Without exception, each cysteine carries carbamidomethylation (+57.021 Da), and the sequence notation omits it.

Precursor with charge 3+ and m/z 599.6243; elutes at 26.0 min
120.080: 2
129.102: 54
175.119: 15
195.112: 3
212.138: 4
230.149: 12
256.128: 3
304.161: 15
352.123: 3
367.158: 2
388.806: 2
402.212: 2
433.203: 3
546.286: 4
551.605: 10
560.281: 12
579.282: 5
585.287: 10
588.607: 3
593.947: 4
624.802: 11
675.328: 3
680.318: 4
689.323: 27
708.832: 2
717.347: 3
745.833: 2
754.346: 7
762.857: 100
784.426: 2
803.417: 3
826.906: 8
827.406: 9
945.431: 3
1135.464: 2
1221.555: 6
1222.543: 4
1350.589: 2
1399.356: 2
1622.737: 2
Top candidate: [Carbamyl]-TKFEECRKEIEER 0.99
Modified residues: carbamylation on the N-terminus
Molecular formula: C74H121N23O27S
Calculated monoisotopic mass: 1795.8523 Da
Mass error: -0.7 ppm
Matched intensity: 66%
Cleavages seen: 11 of 12
Protein match: Ran-specific GTPase-activating protein (RANBP1, P43487)
Residues: 153-165
Fragment ions: 120.080 imm. F, 175.119 y1, 256.128 b2-NH3, 304.161 y2, 402.212 y6++, 433.203 y3, 546.286 y4, 551.605 y12+++, 560.281 y8++, 593.947 parent-NH3+++, 624.802 y9++, 675.328 y5, 680.318 y10-H2O++, 689.323 y10++, 754.346 y11-NH3++, 762.857 y11++, 803.417 y6, 826.906 y12++, 827.406 y12++ isotope, 1622.737 b12

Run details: Sample source (organism): Homo sapiens. The protease used was trypsin. How were the ions fragmented? By HCD.